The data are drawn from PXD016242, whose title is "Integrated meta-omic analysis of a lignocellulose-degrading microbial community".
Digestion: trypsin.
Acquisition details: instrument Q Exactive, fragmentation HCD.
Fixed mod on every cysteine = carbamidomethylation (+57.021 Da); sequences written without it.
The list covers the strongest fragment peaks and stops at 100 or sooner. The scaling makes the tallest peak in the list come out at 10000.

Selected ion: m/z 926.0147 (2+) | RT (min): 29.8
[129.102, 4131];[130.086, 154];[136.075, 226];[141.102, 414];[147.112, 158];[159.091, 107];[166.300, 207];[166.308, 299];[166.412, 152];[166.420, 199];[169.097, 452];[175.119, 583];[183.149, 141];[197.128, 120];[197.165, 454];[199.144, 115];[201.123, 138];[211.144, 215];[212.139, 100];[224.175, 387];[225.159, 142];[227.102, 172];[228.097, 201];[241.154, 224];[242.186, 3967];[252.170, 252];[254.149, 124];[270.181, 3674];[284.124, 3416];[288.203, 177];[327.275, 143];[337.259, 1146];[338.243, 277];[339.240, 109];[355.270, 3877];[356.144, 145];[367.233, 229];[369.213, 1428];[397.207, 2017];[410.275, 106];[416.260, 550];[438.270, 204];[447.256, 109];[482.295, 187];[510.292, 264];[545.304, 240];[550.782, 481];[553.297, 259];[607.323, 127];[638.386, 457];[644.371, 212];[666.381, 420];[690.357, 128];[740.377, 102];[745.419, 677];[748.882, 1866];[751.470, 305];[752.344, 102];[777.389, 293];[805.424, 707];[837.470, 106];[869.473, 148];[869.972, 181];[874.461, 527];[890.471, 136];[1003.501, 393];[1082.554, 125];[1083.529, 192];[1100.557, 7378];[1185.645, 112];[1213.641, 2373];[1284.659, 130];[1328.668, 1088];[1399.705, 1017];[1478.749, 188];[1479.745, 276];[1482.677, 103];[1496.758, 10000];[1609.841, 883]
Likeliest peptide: IKIPADLPEETVEQIR (99%)
Theoretical neutral mass: 1850.0149 Da
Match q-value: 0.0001
Protein: D-alanine--D-alanine ligase (ddl, A3DGS7)
Residues the ladder does not order: none
Fragment ions:
int. PA-28: 141.10
int. PA: 169.10
y1: 175.12
int. IP-28: 183.15
int. TV: 201.12
int. IP: 211.14
b2-18: 224.18
b2-17: 225.16
int. PE: 227.10
b2: 242.19
int. PAD: 284.12
y2: 288.20
a3: 327.28
b3-18: 337.26
b3-17: 338.24
int. KIP: 339.24
b3: 355.27
int. PEE: 356.14
int. IPAD: 397.21
int. KIPA: 410.28
y3: 416.26
y4: 545.30
y9^2: 550.78
y10^2: 607.32
b6: 638.39
y5: 644.37
y6: 745.42
y13^2: 748.88
b7: 751.47
y14^2: 805.42
y15^2: 869.47
y15^2 iso1: 869.97
y7: 874.46
y8: 1003.50
y9-18: 1082.55
y9-17: 1083.53
y9: 1100.56
y10: 1213.64
y11: 1328.67
y12: 1399.71
y13-18: 1478.75
y13-18 iso1: 1479.75
y13: 1496.76
y14: 1609.84